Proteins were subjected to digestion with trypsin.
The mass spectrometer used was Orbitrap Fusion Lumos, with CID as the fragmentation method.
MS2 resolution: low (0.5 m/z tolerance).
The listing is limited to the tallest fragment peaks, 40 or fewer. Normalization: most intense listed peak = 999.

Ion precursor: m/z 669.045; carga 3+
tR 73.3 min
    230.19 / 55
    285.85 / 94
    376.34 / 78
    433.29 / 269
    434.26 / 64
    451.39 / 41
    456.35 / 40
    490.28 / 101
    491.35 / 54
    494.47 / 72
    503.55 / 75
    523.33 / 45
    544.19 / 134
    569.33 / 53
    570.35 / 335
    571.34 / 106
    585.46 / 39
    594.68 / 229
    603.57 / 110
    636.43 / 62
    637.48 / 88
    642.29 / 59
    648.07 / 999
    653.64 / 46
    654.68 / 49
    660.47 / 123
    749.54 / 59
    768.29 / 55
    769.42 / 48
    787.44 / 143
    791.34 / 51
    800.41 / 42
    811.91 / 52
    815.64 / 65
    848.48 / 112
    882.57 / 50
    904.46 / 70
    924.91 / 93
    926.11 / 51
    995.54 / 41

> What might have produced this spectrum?
[+229.1629]-SM[+15.9949]DIVLTVTMVHGK[+229.1629]
Chance of being right: 0.99

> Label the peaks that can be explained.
{"y3 2+": 285.85, "y1": 376.34, "y2": 433.29, "y2 iso1": 434.26, "y6 2+": 451.39, "b7 2+": 503.55, "y3": 570.35, "y3 iso1": 571.34, "b9 2+": 603.57, "b5": 791.34, "y5": 800.41, "b13 2+": 815.64, "b6": 904.46}

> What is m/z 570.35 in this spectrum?
Ion: y3. m/z: 570.35. Corresponds to the last 3 residues (HGK), charge 1+.

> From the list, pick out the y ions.
y1, y2, y3, y5 and y6.